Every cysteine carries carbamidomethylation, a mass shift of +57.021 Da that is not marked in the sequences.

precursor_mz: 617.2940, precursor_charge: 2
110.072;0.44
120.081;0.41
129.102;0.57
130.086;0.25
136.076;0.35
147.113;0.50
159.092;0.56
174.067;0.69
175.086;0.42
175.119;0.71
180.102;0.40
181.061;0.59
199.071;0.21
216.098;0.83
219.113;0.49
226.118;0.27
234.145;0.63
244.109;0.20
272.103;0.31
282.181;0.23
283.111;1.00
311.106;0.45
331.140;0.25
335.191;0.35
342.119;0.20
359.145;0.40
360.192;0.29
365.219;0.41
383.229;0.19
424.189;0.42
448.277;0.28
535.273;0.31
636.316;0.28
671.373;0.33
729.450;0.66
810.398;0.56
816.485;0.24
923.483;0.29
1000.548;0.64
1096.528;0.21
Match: M[Oxidation]YLFQAETSK
Chance of being right: 99%
Alternative assignments: none close
PTMs: oxidation on M1; Calculated monoisotopic mass: 1232.5747 Da; Mass error: -1.0 ppm; Share of listed intensity explained: 38%; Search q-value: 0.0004; Observed mass: 1232.573 Da; Residues whose order the peaks leave open: M1-Y2, F4-Q5, A6-E7
Identified fragments: 283.11 a2; 234.15 y2; 129.10 y1-18; 810.40 y7; 147.11 y1; 311.11 b2; 424.19 b3; 120.08 immonium F; 335.19 y3; 136.08 immonium Y; 535.27 y5; 923.48 y8; 360.19 b3-64; 130.09 y1-17

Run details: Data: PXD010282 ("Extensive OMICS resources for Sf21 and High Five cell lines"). Species in the dataset: Spodoptera frugiperda and Trichoplusia ni. Sample details: strain: Sf21; material: cells; extract: tryptic peptides, high pH reversed-phase prefractionated; method: MaxQuant Andromeda peak list, HCD FTMS. Cleavage enzyme: trypsin. Fragment m/z values are singly charged equivalents where a charge could be assigned, and as recorded otherwise.